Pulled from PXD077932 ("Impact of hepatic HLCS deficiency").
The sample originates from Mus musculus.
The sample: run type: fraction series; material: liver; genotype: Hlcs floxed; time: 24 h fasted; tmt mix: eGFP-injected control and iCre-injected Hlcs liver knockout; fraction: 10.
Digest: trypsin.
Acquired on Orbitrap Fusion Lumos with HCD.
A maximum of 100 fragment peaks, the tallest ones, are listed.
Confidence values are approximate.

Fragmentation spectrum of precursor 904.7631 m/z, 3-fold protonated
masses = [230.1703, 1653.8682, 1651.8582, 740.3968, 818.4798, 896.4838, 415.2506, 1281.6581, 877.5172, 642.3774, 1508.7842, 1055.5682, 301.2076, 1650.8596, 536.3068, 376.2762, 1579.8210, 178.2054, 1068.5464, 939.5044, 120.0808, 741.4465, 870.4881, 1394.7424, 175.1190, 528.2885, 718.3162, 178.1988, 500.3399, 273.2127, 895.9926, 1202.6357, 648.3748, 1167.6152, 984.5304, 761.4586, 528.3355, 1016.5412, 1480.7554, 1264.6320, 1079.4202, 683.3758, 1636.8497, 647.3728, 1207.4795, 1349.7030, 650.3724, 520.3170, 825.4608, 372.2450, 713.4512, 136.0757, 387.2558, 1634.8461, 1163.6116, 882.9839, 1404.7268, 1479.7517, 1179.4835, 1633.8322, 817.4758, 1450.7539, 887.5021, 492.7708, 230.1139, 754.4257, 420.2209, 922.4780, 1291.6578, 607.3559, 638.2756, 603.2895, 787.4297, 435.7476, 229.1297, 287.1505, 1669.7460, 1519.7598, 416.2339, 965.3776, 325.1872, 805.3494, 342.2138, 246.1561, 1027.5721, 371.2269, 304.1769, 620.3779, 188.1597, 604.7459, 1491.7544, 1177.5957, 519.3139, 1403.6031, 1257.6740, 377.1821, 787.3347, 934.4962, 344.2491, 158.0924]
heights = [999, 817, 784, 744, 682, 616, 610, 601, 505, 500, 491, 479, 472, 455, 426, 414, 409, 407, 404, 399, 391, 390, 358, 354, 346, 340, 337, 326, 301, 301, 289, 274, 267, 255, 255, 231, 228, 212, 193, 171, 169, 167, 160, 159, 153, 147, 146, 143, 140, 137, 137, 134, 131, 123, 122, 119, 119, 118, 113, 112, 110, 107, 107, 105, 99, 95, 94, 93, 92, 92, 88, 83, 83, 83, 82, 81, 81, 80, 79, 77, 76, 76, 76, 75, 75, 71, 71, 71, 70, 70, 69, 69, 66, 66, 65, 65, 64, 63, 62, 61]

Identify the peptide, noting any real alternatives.
1. FRSPDDSC(cam)NQLTQFLYGFC(cam)K(tmt) [99%]

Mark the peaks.
376.2762 → y1+
536.3068 → y2+
683.3758 → y3+
740.3968 → y4+
1016.5412 → y6+
1163.6116 → y7+
304.1769 → b2+
603.2895 → b5+
718.3162 → b6+
805.3494 → b7+
965.3776 → b8+
1079.4202 → b9+
1207.4795 → b10+
287.1505 → b2-NH3+
787.3347 → b7-H2O+
1403.6031 → b12-H2O+
1179.4835 → a10+
120.0808 → immonium F
136.0757 → immonium Y
230.1703 → whole tag

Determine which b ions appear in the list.
b2, b5, b6, b7, b8, b9 and b10.

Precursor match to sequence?
Error 0.0 ppm vs. calculated m/z 904.7631.